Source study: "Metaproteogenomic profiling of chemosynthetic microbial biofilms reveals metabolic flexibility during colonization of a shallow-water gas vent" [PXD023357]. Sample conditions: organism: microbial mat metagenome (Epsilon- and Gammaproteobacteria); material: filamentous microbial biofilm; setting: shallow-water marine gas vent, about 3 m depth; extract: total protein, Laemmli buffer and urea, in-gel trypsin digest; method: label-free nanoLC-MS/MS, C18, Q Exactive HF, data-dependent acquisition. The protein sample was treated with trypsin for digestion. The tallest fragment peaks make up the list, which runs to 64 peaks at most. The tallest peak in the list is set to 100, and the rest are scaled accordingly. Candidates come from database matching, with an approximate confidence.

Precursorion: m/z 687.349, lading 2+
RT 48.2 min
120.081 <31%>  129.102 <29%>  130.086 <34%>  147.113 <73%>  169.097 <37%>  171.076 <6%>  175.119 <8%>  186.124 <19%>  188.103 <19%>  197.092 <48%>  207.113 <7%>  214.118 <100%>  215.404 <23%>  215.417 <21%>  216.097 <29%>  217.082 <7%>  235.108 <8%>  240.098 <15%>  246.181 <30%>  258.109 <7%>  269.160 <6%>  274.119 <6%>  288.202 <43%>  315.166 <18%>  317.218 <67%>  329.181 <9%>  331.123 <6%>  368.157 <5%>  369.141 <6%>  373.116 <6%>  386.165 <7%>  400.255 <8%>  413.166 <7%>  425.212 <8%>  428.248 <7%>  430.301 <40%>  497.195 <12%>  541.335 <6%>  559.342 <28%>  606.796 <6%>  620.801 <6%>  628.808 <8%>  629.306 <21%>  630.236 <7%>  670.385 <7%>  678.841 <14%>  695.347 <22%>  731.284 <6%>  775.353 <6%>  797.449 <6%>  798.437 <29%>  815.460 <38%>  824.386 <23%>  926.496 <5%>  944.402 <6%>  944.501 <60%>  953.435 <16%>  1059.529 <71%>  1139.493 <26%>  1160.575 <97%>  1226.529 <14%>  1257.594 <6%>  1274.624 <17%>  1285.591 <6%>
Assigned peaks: y1-H2O at 129.102; y1-NH3 at 130.086; y1 at 147.113; a2 at 186.124; internal NT-CO at 188.103; b2-NH3 at 197.092; b2 at 214.118; internal NT at 216.097; internal TD at 217.082; internal EQ-H2O at 240.098; y2 at 246.181; internal EQ at 258.109; b3 at 315.166; y3 at 317.218; internal NTD at 331.123; internal EQQ-H2O at 368.157; internal EQQ at 386.165; b4-NH3 at 413.166; y4 at 430.301; y5-H2O at 541.335; y5 at 559.342; y11-H2O^2+ at 628.808; y11-NH3^2+ at 629.306; prec-NH3^2+ at 678.841; y7-H2O at 797.449; y7-NH3 at 798.437; y7 at 815.460; y8-H2O at 926.496; b8 at 944.402; y8 at 944.501; y9 at 1059.529; y10 at 1160.575; y11-NH3 at 1257.594; y11 at 1274.624
Best hit: VNTDEQQEIAVK
ID confidence: confident
Modifications: none
Monoisotopic mass: 1372.6834 Da
Bonds covered: 10 of 11
Neutral mass: 1372.683 Da
Order taken from the database: none